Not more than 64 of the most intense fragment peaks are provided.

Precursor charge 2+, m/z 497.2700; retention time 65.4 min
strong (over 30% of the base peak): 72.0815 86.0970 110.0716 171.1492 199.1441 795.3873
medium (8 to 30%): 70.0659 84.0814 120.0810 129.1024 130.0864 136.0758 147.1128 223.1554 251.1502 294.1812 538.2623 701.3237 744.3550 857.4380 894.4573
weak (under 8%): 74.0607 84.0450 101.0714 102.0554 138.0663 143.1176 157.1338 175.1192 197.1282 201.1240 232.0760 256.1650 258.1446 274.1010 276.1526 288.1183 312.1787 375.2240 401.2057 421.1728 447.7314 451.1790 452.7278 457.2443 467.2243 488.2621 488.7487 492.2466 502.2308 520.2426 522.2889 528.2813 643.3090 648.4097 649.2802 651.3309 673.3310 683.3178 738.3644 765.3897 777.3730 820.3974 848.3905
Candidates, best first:
1. VVGSEFVQ(+0.98)K (99%)
PTMs: deamidation on Q8 | Mass error: +7.6 ppm | Protein: 26S proteasome regulatory subunit 6B (PSMC4, P43686) | Residues: 230-238 | Protein's organism: Homo sapiens | Order not fixed by the main ion series: none
Fragment assignments: V immonium at 72.08, E-H2O immonium at 84.05, K-NH3 immonium at 84.08, E immonium at 102.06, F immonium at 120.08, y1-H2O+ at 129.10, y1-NH3+ at 130.09, y1+ at 147.11, a2+ at 171.15, b2+ at 199.14, b3+ at 256.17, y2-H2O+ at 258.14, int GSE at 274.10, y2+ at 276.15, y3+ at 375.22, int GSEF at 421.17, y8++ at 447.73, precursor-H2O++ at 488.26, precursor-NH3++ at 488.75, y4+ at 522.29, y5+ at 651.33, y6+ at 738.36, y7-H2O+ at 777.37, y7+ at 795.39, y8+ at 894.46

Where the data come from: The sample originates from Homo sapiens. Fragmentation used: HCD.